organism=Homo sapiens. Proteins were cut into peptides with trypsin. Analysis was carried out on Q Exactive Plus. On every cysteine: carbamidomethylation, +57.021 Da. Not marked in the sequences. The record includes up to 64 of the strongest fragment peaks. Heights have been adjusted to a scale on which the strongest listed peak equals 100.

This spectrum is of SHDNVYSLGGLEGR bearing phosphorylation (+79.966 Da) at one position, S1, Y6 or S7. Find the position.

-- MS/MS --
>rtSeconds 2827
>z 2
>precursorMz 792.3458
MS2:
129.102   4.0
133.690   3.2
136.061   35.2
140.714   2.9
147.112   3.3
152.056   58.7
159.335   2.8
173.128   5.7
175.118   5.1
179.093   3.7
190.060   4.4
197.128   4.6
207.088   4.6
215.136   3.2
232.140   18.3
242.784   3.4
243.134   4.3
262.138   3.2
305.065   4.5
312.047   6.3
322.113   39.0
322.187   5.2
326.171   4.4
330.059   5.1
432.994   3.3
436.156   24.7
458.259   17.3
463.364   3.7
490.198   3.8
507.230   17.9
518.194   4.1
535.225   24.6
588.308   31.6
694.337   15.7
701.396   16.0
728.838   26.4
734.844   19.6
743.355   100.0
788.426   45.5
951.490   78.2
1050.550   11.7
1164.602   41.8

Supporting ion data: y9 at 951.490, y10 at 1050.550 and y11 at 1164.602. Fit: S1, not Y6. Putting the modification on S1 matches y8 at 788.426, y9 at 951.490 and y11 at 1164.602; putting it on S7 does not. S1 carries the modification: S[+79.9663]HDNVYSLGGLEGR.

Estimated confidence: high
Ions assigned: y1 175.118 | y2 232.140 | y6 588.308 | y7 701.396 | y8 788.426 | y9 951.490 | y10 1050.550 | y11 1164.602 | b2 305.065 | b2-H3PO4 207.088 | b3-H3PO4 322.113 | b4-H3PO4 436.156 | b5-H3PO4 535.225 | b9-H2O²⁺ 518.194 | p-H3PO4²⁺ 743.355 | int(LE) 243.134